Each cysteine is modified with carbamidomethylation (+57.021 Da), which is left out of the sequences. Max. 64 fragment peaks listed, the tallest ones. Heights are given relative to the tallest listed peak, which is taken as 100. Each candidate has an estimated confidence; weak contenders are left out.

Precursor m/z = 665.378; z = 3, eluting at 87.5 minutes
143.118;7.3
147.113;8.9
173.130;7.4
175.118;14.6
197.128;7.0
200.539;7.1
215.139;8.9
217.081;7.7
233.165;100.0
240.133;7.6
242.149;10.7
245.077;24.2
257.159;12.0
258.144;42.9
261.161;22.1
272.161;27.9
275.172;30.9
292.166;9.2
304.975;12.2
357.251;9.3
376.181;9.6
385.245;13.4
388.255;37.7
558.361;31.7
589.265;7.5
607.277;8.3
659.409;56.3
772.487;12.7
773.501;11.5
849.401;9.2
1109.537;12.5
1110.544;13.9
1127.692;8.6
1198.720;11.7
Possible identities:
1. FLDEYKALEILTGIIQK (prob. 0.99)
Modifications: none
Theoretical neutral mass: 1993.1136 Da
Explained intensity: 85%
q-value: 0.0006
From protein: Protein saal1 (DPMN_010487, A0A9D4MYV3)
Residues: 116-132
Species: Dreissena polymorpha
Precursor neutral mass: 1993.112 Da
Order not shown by the fragments: F1-L2, E4-K6, L8-E9, G13-I14
Fragment assignments: y1 at 147.11; y2 at 275.17; y3 at 388.26; y5 at 558.36; y6 at 659.41; y7 at 772.49; y10 at 1127.69; y11 at 1198.72; b2 at 261.16; b3 at 376.18; b9 at 1109.54; y2-H2O at 257.16; y2-NH3 at 258.14; b7-H2O at 849.40; a2 at 233.17; internal-LT-H2O at 197.13; internal-LT at 215.14; internal-DE-CO at 217.08; internal-IQ at 242.15; internal-DE at 245.08; internal-LTG at 272.16; internal-YK at 292.17; internal-ILTG at 385.25; b9 M+1 at 1110.54

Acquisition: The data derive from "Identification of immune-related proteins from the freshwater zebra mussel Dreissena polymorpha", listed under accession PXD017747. Derived from Dreissena polymorpha. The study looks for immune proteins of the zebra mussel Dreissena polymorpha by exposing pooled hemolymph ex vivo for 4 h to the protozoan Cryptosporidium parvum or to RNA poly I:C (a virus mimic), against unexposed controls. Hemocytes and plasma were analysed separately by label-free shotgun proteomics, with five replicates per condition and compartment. Hemolymph centrifuged into hemocytes (Tri-reagent extraction) and plasma (acetone precipitation); short SDS-PAGE migration, single band, trypsin digestion; nanoLC C18 90 min gradient, Q Exactive HF data-dependent Top20, spectral counting. Peptides were produced with trypsin as the protease. Analysis was carried out on Q Exactive HF.